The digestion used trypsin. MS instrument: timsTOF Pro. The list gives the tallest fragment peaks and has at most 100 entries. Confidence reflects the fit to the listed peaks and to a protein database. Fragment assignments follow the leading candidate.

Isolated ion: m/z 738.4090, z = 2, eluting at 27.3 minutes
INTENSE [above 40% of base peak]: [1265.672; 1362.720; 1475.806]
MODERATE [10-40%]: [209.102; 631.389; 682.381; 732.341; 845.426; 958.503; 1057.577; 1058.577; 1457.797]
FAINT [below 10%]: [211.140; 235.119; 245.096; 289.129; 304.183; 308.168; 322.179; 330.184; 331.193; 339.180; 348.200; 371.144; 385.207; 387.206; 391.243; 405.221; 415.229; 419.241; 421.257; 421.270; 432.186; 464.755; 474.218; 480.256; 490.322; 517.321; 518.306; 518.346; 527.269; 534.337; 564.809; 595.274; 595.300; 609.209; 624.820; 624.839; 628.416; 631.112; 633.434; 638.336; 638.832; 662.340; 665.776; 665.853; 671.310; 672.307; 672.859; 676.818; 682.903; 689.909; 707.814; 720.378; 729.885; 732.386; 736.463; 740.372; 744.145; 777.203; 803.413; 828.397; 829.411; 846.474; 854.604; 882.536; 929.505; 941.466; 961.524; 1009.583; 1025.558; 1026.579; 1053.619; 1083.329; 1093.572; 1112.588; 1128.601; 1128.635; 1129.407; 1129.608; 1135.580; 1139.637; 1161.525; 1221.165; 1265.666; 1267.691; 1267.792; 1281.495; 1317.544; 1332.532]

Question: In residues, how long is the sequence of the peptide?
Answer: 12 residues.

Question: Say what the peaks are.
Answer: y4 at 595.274; y5 +H at 732.341; y6 +I at 845.426; y7 +I at 958.503; y8 +V at 1057.577; y9 +A at 1128.601; y9++ at 564.809; y10 +H at 1265.672; y11 +P at 1362.720; b2 +IP at 211.140; b3 +H at 348.200; b4 +A at 419.241; b5 +V at 518.306; b6 +I at 631.389; b9 +IHQ at 1009.583; y6-NH3 at 828.397; y7-NH3 at 941.466; y10-NH3++ at 624.820; y11-H2O++ at 672.859; a4 at 391.243; precursor-NH3++ at 729.885; precursor at 1475.806; int. HA at 209.102; int. PH at 235.119; int. HAV at 308.168; int. PHAV at 405.221; int. HAVI at 421.257; y8 M+1 at 1058.577

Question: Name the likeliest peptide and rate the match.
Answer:
  IPHAVIIHQEYR 0.99

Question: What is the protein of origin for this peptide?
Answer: Complement factor H-like (LOC116046164, A0A8C9X943, Sander lucioperca), residues 207 to 218.

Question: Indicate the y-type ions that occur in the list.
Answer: y4, y5, y6, y7, y8, y9, y10 and y11.

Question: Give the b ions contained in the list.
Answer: b2, b3, b4, b5, b6 and b9.